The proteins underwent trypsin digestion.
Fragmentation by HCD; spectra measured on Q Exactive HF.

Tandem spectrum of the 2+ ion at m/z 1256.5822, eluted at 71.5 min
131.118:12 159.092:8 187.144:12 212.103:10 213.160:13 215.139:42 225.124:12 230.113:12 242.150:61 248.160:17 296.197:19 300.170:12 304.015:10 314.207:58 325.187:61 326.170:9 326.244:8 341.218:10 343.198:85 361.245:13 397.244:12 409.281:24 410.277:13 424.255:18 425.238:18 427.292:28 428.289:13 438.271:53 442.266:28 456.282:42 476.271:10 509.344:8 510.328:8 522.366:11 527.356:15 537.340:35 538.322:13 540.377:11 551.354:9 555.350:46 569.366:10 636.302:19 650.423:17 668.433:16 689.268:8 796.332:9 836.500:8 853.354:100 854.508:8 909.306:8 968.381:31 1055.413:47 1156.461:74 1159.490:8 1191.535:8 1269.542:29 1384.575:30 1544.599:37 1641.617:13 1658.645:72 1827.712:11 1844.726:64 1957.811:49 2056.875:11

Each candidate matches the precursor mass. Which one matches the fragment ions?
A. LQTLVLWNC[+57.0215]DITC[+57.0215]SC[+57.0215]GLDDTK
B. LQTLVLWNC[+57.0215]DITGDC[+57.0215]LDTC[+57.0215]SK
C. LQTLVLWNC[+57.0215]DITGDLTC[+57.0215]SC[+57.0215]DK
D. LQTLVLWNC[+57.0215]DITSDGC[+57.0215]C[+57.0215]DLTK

LQTLVLWNC[+57.0215]DITSDGC[+57.0215]C[+57.0215]DLTK (D). In terms of matched b and y ions, the counts are 16 for A, 15 for B, 15 for C and 22 for D.

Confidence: 99%
Annotated peaks: 159.092 -> immonium W; 187.144 -> TL-CO internal; 212.103 -> QT-H2O internal; 213.160 -> LV internal; 215.139 -> TL internal; 225.124 -> b2-NH3; 230.113 -> QT internal; 242.150 -> b2; 248.160 -> y2; 296.197 -> TLV-H2O internal; 300.170 -> LW internal; 314.207 -> TLV internal; 325.187 -> b3-H2O; 326.170 -> b3-NH3; 326.244 -> LVL internal; 343.198 -> b3; 361.245 -> y3; 427.292 -> TLVL internal; 428.289 -> a4; 438.271 -> b4-H2O; 442.266 -> QTLV internal; 456.282 -> b4; 476.271 -> y4; 527.356 -> a5; 537.340 -> b5-H2O; 538.322 -> b5-NH3; 555.350 -> b5; 636.302 -> y5; 650.423 -> b6-H2O; 668.433 -> b6; 796.332 -> y6; 836.500 -> b7-H2O; 853.354 -> y7; 854.508 -> b7; 968.381 -> y8; 1055.413 -> y9; 1156.461 -> y10; 1269.542 -> y11; 1384.575 -> y12; 1544.599 -> y13; 1641.617 -> y14-NH3; 1658.645 -> y14; 1827.712 -> y15-NH3; 1844.726 -> y15; 1957.811 -> y16; 2056.875 -> y17